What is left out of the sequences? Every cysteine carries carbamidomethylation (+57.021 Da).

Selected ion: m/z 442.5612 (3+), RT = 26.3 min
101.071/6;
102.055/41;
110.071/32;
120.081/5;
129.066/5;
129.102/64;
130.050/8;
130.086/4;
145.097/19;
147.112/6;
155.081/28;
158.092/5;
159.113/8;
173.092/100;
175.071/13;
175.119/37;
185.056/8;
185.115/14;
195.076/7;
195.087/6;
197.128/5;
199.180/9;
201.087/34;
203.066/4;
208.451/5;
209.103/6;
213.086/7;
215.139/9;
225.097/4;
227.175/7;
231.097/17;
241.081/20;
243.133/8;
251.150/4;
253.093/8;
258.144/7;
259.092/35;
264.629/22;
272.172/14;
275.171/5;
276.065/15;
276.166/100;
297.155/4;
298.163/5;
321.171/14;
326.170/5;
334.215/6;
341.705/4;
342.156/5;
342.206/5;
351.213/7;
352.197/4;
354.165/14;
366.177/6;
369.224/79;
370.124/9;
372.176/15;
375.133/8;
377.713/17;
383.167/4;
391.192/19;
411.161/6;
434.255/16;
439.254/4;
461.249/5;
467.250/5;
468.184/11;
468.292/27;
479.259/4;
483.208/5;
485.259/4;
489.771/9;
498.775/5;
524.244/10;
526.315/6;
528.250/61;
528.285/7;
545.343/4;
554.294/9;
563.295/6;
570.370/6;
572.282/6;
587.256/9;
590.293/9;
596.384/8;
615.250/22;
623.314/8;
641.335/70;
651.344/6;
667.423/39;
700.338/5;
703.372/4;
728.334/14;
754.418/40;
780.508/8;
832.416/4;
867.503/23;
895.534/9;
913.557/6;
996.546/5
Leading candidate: AEEELLLHDTR
Posterior probability: 0.99
PTMs: none | Theoretical neutral mass: 1324.6623 Da | Matched intensity: 55% | Protein match: Protein phosphatase 1 regulatory subunit 12C (PPP1R12C, Q9BZL4) | Location: 200-210
Assigned peaks: y1 at 175.119; y2 at 276.166; y3 at 391.192; y4 at 528.250; y4^2 at 264.629; y5 at 641.335; y5^2 at 321.171; y6 at 754.418; y6^2 at 377.713; y7 at 867.503; y7^2 at 434.255; y8 at 996.546; y8^2 at 498.775; y9^2 at 563.295; b2 at 201.087; y1-17 at 158.092; y8-18^2 at 489.771; y9-18^2 at 554.294; a2 at 173.092; internal LL-28 at 199.180; internal EL-28 at 215.139; internal HD-28 at 225.097; internal LL at 227.175; internal EE-28 at 231.097; internal EE-18 at 241.081; internal EL at 243.133; internal LH at 251.150; internal HD at 253.093; internal EE at 259.092; internal EEL-18 at 354.165; internal LHD at 366.177; internal EEL at 372.176; internal LLHD at 479.259; internal EELL at 485.259; immonium E at 102.055; immonium H at 110.071
Apparently also in the isolation window: DSAHGFLKVPPR/3 at m/z 441.91, with b2 at 203.066; y2 at 272.172; y3 at 369.224; b4 at 411.161; b5 at 468.184; y4 at 468.292; y5 at 596.384; b6 at 615.250; b7 at 728.334; y8 at 913.557

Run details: Source species: Homo sapiens. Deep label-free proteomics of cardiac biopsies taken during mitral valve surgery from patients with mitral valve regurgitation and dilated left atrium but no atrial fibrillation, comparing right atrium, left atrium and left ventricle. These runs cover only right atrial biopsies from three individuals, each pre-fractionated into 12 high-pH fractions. The sample: material: right atrium biopsy; clinical group: mitral valve regurgitation; fraction: 9. The peptides result from digestion with trypsin. Spectra from Q Exactive, fragmentation method HCD.